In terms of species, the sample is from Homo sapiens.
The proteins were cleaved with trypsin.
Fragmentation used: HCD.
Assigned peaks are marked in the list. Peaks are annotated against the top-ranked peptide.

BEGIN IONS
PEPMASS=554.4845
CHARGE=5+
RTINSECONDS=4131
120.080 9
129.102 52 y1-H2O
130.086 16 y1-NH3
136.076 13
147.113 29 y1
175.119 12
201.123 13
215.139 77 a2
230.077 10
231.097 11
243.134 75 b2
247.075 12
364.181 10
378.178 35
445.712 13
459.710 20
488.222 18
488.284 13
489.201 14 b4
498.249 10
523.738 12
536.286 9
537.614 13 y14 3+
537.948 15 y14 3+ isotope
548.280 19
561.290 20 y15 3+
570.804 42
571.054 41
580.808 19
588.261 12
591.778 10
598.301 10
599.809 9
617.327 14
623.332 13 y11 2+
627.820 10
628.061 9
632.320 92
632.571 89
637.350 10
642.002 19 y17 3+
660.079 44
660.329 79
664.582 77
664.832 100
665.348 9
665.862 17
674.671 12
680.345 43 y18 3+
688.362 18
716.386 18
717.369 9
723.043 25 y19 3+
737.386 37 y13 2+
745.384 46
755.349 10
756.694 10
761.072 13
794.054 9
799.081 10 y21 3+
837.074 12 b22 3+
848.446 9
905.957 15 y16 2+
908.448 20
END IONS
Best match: LEMDLKDLEAHIDSANKNRDEAIK
Conf.: firm, 99%
Theoretical neutral mass: 2767.3811 Da | Mass error: +1.8 ppm | Cleavages seen: 13 of 23 | Protein: Myosin-9 (MYH9, P35579) | Residues: 1615-1638 | Species: Homo sapiens | Precursor neutral mass: 2767.386 Da | Residues the ladder does not order: L1-E2, I12-D13, S14-A22